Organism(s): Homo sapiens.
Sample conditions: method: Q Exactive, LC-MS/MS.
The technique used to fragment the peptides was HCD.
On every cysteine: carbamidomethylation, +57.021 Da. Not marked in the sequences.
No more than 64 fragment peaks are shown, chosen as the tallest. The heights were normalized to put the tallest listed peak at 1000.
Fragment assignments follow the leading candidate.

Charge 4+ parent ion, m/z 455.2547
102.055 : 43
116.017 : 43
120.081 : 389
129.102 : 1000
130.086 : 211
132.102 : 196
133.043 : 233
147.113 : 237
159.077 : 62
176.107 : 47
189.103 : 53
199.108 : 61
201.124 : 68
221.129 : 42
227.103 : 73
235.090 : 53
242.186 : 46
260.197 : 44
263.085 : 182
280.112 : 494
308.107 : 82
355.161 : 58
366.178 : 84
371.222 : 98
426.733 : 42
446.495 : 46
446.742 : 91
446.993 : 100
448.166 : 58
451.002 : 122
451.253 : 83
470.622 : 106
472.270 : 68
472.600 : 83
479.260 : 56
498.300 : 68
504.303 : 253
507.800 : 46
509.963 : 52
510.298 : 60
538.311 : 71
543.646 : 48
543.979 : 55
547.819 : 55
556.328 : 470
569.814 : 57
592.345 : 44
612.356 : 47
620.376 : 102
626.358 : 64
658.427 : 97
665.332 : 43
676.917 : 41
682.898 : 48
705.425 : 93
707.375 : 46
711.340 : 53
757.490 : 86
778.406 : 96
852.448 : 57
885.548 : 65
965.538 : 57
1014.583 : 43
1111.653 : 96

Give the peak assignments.
129.102 is y1-H2O, 280.112 is a2, 556.328 is y9++, 120.081 is immonium F, 504.303 is y13+++, 147.113 is y1, 133.043 is a1, 130.086 is y1-NH3, 451.002 is parent-NH3++++, 470.622 is y12+++, 620.376 is y10++, 371.222 is y9+++, 658.427 is y5, 1111.653 is y9, 705.425 is y12++, 757.490 is y6, 451.253 is parent-NH3++++ 13C, 308.107 is b2, 227.103 is PE internal, 498.300 is VERL internal, 885.548 is y7, 159.077 is TG internal, 199.108 is PE-CO internal, 355.161 is PEQ internal, 448.166 is b4-H2O, 547.819 is y9-NH3++, 507.800 is y8++, 242.186 is y2-H2O, 260.197 is y2, 1014.583 is y8, 102.055 is immonium E, 676.917 is y11++

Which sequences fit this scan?
CFTGLKPEQVERLIK
Probability: 99%

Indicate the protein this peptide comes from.
Aspartate aminotransferase, mitochondrial (GOT2, P00505), residues 382 to 396.

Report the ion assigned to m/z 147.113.
mz=147.113; ion=y1; description=the last residue (K), charge 1+

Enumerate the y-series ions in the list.
y1, y2, y5, y6, y7, y8, y9, y10, y11, y12 and y13.

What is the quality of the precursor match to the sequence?
theoretical_mz=455.2540; error=+1.5 ppm.